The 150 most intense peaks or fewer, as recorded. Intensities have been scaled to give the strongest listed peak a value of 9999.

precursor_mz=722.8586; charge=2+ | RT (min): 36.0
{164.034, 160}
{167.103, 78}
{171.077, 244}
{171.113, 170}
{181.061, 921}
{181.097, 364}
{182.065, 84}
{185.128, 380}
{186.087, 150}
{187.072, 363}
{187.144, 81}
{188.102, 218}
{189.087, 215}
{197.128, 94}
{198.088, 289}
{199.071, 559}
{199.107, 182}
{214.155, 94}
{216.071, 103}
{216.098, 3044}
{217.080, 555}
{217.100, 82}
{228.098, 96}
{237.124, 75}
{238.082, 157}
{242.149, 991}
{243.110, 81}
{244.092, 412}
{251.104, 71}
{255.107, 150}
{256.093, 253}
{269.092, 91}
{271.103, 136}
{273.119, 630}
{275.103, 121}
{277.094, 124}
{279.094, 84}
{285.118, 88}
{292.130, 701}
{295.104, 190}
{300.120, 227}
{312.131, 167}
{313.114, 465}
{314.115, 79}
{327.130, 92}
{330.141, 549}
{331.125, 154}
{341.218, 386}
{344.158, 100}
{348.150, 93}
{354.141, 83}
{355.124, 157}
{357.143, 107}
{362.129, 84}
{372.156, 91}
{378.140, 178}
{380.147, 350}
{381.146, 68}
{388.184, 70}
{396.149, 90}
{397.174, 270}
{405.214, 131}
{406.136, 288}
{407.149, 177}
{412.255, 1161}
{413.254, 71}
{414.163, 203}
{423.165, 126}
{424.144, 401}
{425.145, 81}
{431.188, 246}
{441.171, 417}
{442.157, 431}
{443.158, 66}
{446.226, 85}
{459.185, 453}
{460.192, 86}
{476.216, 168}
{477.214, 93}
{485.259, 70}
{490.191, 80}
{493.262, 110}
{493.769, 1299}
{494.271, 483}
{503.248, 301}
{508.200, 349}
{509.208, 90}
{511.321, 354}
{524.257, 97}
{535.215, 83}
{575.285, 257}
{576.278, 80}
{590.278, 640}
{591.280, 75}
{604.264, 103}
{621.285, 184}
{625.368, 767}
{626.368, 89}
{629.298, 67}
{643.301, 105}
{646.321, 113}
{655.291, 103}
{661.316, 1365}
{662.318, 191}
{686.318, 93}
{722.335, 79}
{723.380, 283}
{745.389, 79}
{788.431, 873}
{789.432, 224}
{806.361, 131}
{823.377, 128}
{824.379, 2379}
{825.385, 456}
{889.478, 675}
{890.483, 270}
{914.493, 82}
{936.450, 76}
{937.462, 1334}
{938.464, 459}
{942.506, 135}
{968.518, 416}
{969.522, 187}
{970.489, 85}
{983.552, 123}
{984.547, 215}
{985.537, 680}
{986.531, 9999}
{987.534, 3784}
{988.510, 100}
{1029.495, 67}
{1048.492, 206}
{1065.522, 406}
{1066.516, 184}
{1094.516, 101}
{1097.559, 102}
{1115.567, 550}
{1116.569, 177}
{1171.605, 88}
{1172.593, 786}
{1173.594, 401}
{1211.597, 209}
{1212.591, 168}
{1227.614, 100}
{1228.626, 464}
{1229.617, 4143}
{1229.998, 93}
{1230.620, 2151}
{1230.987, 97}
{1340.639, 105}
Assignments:
171.113,internal-VA
181.097,internal-PT-H2O
185.128,y(1)
186.087,internal-QG
187.072,internal-GE
188.102,a(2)
198.088,b(2)-H2O
199.071,b(2)-NH3
199.107,internal-PT
216.098,b(2)
217.100,b(2) isotope
242.149,y(2)
243.110,internal-QGG
244.092,internal-GGE
255.107,b(3)-H2O
256.093,b(3)-NH3
273.119,b(3)
312.131,b(4)-H2O
313.114,b(4)-NH3
314.115,b(4)-NH3 isotope
330.141,b(4)
341.218,y(3)
412.255,y(4)
431.188,a(5)
441.171,b(5)-H2O
442.157,b(5)-NH3
443.158,b(5)-NH3 isotope
459.185,b(5)
460.192,b(5) isotope
476.216,internal-PTYN
485.259,y(9)-NH3²⁺
493.769,y(9)²⁺
494.271,y(9)²⁺ isotope
511.321,y(5)
575.285,internal-PTYNV
625.368,y(6)
626.368,y(6) isotope
646.321,internal-PTYNVA
788.431,y(7)
789.432,y(7) isotope
889.478,y(8)
890.483,y(8) isotope
968.518,y(9)-H2O
969.522,y(9)-H2O isotope
986.531,y(9)
987.534,y(9) isotope
1097.559,y(10)-H2O
1115.567,y(10)
1116.569,y(10) isotope
1172.593,y(11)
1173.594,y(11) isotope
1211.597,y(12)-H2O
1212.591,y(12)-H2O isotope
1229.617,y(12)
1230.620,y(12) isotope
1340.639,y(13)-NH3
Likeliest peptide: SQGGEPTYNVAVGR(+10)
Confidence in the match: confident, 99%
Modifications: a heavy SILAC label on R14
Mass error: +3.1 ppm
Share of listed intensity explained: 66%
Bond coverage: 12 of 13
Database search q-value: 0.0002
From protein: Profilin-2 (PFN2, P35080)
Protein's organism: Homo sapiens
Neutral mass: 1443.703 Da
Residues the ladder does not order: S1-Q2

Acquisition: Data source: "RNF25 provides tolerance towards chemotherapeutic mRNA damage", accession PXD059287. Taxon: Homo sapiens. Conditions of this sample: strain: HAP1; material: cells; dose: 5 µM; time: 4 hours; extract: diGly (ubiquitin remnant) peptide enrichment. Protease for the digest: trypsin. Instrument: Q Exactive Plus, HCD.